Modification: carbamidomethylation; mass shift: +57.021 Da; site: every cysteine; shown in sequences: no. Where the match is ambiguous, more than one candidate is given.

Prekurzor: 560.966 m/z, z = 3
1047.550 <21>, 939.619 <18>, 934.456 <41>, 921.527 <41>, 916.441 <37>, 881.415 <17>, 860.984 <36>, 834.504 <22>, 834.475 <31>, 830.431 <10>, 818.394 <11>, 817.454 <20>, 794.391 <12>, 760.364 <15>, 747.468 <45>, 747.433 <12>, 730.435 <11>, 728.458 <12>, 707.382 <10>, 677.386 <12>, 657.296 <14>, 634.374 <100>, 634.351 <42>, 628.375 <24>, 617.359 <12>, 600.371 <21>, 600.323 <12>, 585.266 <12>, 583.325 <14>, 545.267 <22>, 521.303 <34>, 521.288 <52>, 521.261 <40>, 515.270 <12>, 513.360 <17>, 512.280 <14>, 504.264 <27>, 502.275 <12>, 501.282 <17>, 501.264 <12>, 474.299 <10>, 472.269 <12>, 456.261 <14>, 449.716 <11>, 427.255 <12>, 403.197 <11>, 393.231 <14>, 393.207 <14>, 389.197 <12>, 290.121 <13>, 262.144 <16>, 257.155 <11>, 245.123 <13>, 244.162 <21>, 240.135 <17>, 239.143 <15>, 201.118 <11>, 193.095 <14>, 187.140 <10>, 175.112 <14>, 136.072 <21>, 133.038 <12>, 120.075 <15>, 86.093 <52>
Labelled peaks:
393.231  y3
521.288  y4
634.374  y5
747.468  y6
834.475  y7
921.527  y8
501.282  b4
934.456  b8
1047.550  b9
504.264  y4-NH3
617.359  y5-NH3
730.435  y6-NH3
817.454  y7-NH3
240.135  b2-NH3
583.325  b5-NH3
916.441  b8-H2O
515.270  b9-H2O²⁺
Ranking:
#1 KQPFVCSSLLQFAR - 0.99
Molecular formula: C76H121N21O20S; Calculated mass: 1679.8817 Da; Bond coverage: 7 of 13; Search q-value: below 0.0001; Source protein: ATP-dependent RNA helicase SUPV3L1, mitochondrial (SUPV3L1, Q8IYB8); Protein positions: 582-595; Precursor neutral mass: 1679.876 Da; Stretches of unproven order: K1-F4, V5-C6, F12-R14

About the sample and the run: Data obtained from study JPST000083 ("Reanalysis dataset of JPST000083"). The biological material was derived from Homo sapiens. Sample conditions: strain: 414C2 induced pluripotent stem cell line; material: cells. Protease: trypsin. MS/MS acquired on TripleTOF 5600.